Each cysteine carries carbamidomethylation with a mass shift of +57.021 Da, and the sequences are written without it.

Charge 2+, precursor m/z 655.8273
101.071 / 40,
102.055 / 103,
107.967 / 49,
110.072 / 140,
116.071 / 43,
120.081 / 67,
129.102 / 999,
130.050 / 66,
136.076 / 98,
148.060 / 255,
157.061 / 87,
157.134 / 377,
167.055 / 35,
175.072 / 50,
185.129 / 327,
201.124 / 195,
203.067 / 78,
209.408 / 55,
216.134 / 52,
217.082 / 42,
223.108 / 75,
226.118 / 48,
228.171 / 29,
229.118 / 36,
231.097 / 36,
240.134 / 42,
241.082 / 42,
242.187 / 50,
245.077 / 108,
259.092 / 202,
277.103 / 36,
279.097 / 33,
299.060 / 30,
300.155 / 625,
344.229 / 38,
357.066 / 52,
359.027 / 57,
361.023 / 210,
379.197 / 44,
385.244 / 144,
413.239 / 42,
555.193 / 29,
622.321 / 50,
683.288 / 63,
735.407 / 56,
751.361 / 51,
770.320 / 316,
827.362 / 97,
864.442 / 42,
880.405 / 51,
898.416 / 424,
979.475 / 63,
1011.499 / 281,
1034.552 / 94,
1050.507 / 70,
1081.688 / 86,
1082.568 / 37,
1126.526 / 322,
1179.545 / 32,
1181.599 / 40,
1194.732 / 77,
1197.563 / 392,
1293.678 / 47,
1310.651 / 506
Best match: IADIKSKYDEE (99%)
Mods: none
Chemical formula: C57H91N13O22
Theoretical neutral mass: 1309.6402 Da
Precursor mass error: -0.1 ppm
Protein: Early endosome antigen 1 (EEA1, Q15075)
Position in protein: 172-182
Measured neutral mass: 1309.640 Da
Labelled peaks: E immonium at 102.055 | y1-H2O+ at 130.050 | Y immonium at 136.076 | y1+ at 148.060 | a2+ at 157.134 | b2+ at 185.129 | internal DI-CO at 201.124 | internal KS at 216.134 | internal DE-CO at 217.082 | internal DI at 229.118 | internal IK at 242.187 | internal DE at 245.077 | y2-H2O+ at 259.092 | y2+ at 277.103 | internal YD at 279.097 | b3+ at 300.155 | internal KSK at 344.229 | internal SKY at 379.197 | a4+ at 385.244 | b4+ at 413.239 | y4+ at 555.193 | y5+ at 683.288 | y6+ at 770.320 | y7-H2O+ at 880.405 | y7+ at 898.416 | y8+ at 1011.499 | b9+ at 1034.552 | y9+ at 1126.526 | y10-H2O+ at 1179.545 | y10+ at 1197.563 | parent+ at 1310.651

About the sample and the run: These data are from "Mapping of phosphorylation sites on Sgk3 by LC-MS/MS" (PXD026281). The sample derives from Homo sapiens. Affinity- and ion-exchange-purified Sgk3 was reduced, alkylated with iodoacetamide, digested with GluC in urea/ammonium bicarbonate, and desalted on C18 stagetips. Nano-LC on a C18 column with a 60 min gradient, then data-dependent HCD on a Q Exactive HF or HF-X. Recorded for this sample: strain: HEK 293T cells (expression host); material: purified recombinant Sgk3 protein; extract: GluC digest. Cleavage enzyme: Glu-C. Fragment m/z values are singly charged equivalents where a charge could be assigned, and as recorded otherwise.